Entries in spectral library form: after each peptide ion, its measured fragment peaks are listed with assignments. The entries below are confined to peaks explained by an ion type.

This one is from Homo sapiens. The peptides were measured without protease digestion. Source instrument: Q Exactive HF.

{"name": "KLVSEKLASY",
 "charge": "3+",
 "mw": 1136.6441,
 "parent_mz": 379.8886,
 "mz": [84.045,84.081,86.097,102.055,136.076,182.081,242.186,251.103,269.114,323.244,341.254,557.329,581.328],
 "intensity": [47,509,597,56,1000,371,44,29,55,42,55,39,29],
 "annotation": ["immonium E-H2O","immonium K-NH3","immonium L/I","immonium E","immonium Y","y1","b2","y2-H2O","y2","b3-H2O","b3","b5","y5"]}
ID confidence: near certain, 99%

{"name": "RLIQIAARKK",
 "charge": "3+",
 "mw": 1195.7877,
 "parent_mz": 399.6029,
 "mz": [84.045,84.081,86.097,101.071,129.102,130.086,147.113,256.171,270.192,299.182,355.281,383.276,393.930,427.276,431.308,483.339,484.334,485.319,502.345,511.335,556.354,573.383,596.425,607.392,624.418,686.467,797.501,814.522,1050.690,1196.791],
 "intensity": [402,323,880,271,344,86,84,53,167,29,97,610,43,40,36,58,32,32,410,924,104,1000,113,43,193,344,174,36,122,139],
 "annotation": ["immonium Q-NH3","immonium K-NH3","immonium L/I","immonium Q","y1-H2O","y1-NH3","y1","b4²⁺","b2","internal AAR","a3","b3","prec-NH3³⁺","internal AARK","y3","a4","y4-H2O","y4-NH3","y4","b4","y5-NH3","y5","a5","b5-NH3","b5","y6","y7-NH3","y7","b9","prec"]}
ID confidence: near certain, 99%

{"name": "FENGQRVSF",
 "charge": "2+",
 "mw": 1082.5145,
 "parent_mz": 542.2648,
 "mz": [84.045,87.056,102.056,120.081,166.087,249.124,253.118,277.119,636.350,693.368,732.344,790.387,807.412,918.444,936.461],
 "intensity": [36,29,78,728,121,503,75,176,48,231,49,157,1000,112,72],
 "annotation": ["immonium E-H2O","immonium N","immonium E","immonium F","y1","a2","y2","b2","y5","y6","b6","y7-NH3","y7","b8","y8"]}
ID confidence: near certain, 99%